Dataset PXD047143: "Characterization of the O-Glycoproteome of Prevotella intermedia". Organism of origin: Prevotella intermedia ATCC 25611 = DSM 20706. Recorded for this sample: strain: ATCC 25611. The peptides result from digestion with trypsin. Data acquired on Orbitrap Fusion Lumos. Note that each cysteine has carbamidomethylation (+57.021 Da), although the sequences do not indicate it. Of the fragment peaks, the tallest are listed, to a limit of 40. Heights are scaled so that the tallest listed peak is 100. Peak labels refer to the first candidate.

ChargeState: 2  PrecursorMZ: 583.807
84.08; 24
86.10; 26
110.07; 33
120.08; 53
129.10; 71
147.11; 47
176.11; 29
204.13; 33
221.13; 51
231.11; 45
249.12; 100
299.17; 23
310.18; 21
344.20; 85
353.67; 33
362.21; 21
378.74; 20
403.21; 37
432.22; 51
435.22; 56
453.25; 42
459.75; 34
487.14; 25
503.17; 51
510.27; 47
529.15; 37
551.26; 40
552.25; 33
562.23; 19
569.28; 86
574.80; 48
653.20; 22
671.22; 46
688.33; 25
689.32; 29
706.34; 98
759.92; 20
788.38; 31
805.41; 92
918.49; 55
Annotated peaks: 84.08 (imm(K-NH3)), 86.10 (imm(L/I)), 110.07 (imm(H)), 120.08 (imm(F)), 129.10 (y1-H2O), 147.11 (y1), 204.13 (y2), 221.13 (a2), 231.11 (b2-H2O), 249.12 (b2), 344.20 (b3-H2O), 353.67 (y6(2+)), 362.21 (b3), 403.21 (y7(2+)), 432.22 (y4), 459.75 (y8(2+)), 510.27 (y9(2+)), 552.25 (y5-NH3), 569.28 (y5), 574.80 (parent-H2O(2+)), 706.34 (y6), 788.38 (y7-NH3), 805.41 (y7), 918.49 (y8)
Candidate sequences:
#1 FTIVHHNNGK (99%)
Mods: none; Intensity explained: 71%; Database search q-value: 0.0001; Order not shown by the fragments: none